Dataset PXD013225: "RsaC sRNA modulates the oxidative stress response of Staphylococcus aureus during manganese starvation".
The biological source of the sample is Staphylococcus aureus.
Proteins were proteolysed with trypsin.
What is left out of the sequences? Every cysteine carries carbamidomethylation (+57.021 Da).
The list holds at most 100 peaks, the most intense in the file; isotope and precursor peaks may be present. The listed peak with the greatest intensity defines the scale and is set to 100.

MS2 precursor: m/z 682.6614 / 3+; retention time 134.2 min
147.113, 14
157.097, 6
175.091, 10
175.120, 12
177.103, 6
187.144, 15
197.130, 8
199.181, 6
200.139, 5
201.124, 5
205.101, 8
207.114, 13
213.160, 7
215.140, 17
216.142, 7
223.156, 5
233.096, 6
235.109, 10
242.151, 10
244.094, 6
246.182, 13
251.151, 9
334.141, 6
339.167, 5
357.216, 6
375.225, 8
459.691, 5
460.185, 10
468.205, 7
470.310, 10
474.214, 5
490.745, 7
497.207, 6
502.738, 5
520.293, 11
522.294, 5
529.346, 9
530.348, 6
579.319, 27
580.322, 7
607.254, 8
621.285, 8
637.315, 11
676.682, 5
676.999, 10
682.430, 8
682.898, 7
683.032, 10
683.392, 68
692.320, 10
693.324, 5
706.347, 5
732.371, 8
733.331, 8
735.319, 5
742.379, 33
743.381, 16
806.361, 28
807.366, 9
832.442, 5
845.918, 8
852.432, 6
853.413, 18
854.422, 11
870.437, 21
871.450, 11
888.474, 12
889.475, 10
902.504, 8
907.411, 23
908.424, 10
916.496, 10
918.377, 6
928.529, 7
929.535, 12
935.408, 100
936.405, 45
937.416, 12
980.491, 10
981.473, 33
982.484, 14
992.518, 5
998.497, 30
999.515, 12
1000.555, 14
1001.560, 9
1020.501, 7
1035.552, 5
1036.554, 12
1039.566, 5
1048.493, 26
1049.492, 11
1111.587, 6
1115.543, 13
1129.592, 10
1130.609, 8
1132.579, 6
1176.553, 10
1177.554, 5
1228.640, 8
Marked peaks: y1 147.113; y2 246.182; y3 375.225; y4 522.294; y5 579.319; y6 742.379; y7 870.437; y8 998.497; y9 1111.587; b4 474.214; b5 621.285; b6 692.320; b7 806.361; b8 935.408; b8 2+ 468.205; b9 1048.493; b10 1176.553; y3-H2O 357.216; y7-H2O 852.432; y7-NH3 853.413; y8-H2O 980.491; y8-NH3 981.473; y8-H2O 2+ 490.745; b8-NH3 918.377; b8-NH3 2+ 459.691; a2 175.091; a8 907.411; a9 1020.501; internal-IQ 242.151; internal-NE 244.094; internal-GFE 334.141; internal-YGFE 497.207; y5 isotope 580.322; b6 isotope 693.324; y6 isotope 743.381; b7 isotope 807.366; y7-NH3 isotope 854.422; b8 isotope 936.405; b8 2nd isotope 937.416; y8-NH3 isotope 982.484; b9 isotope 1049.492; b10 isotope 1177.554
Likeliest peptide: AMDRFANEIQQYGFEVK - 99%
Mods: none
Chemical formula: C91H136N24O28S
Theoretical neutral mass: 2044.9677 Da
Explained intensity: 54%
Backbone bonds with an ion: 13 of 16
Source protein: Putative dipeptidase SAV1751 (SAV1751, Q7A2R1)
Residues whose order the peaks leave open: A1-R4